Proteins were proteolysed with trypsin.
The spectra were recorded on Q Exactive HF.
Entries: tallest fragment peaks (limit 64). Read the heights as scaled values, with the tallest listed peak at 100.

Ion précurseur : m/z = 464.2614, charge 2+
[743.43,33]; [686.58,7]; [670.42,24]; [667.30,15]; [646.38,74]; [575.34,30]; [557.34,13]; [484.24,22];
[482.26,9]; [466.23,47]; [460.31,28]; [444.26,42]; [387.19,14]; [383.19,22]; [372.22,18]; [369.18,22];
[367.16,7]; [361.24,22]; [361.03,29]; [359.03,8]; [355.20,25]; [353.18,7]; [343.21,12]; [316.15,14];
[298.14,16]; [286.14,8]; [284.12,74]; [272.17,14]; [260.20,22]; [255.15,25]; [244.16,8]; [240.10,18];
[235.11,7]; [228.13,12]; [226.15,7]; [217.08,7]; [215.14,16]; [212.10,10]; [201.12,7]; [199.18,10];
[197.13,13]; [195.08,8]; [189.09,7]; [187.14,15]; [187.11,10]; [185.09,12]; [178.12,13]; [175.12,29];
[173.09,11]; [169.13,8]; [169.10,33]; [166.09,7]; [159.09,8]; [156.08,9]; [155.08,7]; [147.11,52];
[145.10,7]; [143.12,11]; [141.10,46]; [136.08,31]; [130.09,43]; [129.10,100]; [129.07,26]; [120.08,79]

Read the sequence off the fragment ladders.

Precursor m/z 464.2614 at 2+ works out to 926.508 Da neutral mass.

The y ladder begins at 19.018 (water plus a proton) and is read from the C-terminus:
y1 147.11: +128.09 = K
y2 260.20: +113.09 = L/I
y3 361.24: +101.04 = T
y4 460.31: +99.07 = V
y5 575.34: +115.03 = D
y6 646.38: +71.04 = A
y7 743.43: +97.05 = P
End of the y ladder to MH+: 184.09 = a gap, perhaps P + S

With a proton (1.007) as the starting point, the b ladder from the N-terminus reads:
b2 185.09: +184.08 = a gap, perhaps P + S
b4 353.18: +168.09 = a gap, perhaps A + P

From these steps alone: [184.08 Da]PADVTLK. L = Leu or Ile.

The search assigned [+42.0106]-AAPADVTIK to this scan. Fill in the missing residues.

Gap 184.08 -> [+42.0106]-AA (184.085)
Whole peptide: calculated 926.507 Da, measured 926.508.

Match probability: 0.99
Annotated peaks:
ion	m/z
y1-H2O	129.10
y6	646.38
internal-PAD	284.12
y1	147.11
y1-NH3	130.09
y7	743.43
y5	575.34
y4	460.31
internal-PADV	383.19
internal-PADVT	484.24
y2	260.20
y3	361.24
y7 2+	372.22
internal-DVT-H2O	298.14
internal-ADVT	387.19
internal-DVT	316.15
b2	185.09
internal-ADV	286.14
b4	353.18